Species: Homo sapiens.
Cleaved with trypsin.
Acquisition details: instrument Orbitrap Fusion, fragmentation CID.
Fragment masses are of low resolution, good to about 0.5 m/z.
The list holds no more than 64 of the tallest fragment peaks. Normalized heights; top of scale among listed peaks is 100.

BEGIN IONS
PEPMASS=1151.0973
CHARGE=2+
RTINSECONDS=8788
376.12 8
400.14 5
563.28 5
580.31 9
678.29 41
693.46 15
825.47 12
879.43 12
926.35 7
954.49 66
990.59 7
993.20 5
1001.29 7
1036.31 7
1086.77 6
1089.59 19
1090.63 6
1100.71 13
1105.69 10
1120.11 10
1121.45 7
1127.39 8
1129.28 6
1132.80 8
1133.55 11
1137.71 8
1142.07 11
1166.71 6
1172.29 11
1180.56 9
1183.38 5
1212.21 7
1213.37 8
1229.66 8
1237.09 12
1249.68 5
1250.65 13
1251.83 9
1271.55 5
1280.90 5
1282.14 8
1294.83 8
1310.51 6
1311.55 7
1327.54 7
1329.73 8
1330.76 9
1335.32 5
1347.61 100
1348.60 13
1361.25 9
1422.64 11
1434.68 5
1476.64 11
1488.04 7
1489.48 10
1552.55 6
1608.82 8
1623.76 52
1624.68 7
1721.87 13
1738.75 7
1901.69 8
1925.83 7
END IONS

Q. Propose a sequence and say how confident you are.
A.
1. [TMT6plex]-GLYDFEPENQGELGFK[TMT6plex] - 0.99

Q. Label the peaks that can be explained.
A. {"376.12": "y1", "400.14": "b2", "580.31": "y3", "678.29": "b4", "693.46": "y4", "825.47": "b5", "879.43": "y6", "926.35": "a6", "954.49": "b6", "990.59": "y7-NH3", "1121.45": "y8", "1142.07": "parent-H2O 2+", "1180.56": "b8", "1250.65": "y9", "1251.83": "y9 13C", "1329.73": "y10-H2O", "1347.61": "y10", "1348.60": "y10 13C", "1422.64": "b10", "1476.64": "y11", "1608.82": "b12", "1623.76": "y12", "1624.68": "y12 13C", "1721.87": "b13", "1738.75": "y13", "1925.83": "b15"}

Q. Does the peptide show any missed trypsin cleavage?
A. No missed cleavages.

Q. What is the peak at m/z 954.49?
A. It is b6 at m/z 954.49: the first 6 residues (GLYDFE), charge 1+.

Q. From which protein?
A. Endophilin-A3 (SH3GL3, Q99963), residues 292 to 307.